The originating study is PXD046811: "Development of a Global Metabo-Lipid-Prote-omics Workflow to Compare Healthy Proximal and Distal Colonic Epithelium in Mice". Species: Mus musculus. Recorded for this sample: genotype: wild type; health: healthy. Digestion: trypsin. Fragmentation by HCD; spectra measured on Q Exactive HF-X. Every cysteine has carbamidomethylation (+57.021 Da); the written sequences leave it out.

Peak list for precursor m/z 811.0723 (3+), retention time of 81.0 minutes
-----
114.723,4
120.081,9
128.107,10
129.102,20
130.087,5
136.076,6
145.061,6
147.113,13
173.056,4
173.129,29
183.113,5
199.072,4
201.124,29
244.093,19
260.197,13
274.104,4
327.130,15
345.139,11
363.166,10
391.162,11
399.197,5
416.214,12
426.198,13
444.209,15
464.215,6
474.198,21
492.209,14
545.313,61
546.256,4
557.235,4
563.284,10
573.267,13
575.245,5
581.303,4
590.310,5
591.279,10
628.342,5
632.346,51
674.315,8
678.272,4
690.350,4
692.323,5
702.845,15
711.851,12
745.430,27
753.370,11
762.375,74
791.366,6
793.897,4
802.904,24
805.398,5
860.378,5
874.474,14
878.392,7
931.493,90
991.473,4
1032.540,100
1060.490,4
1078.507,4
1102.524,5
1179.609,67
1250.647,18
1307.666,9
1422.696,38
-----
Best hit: no confident match
Observed mass: 2430.195 Da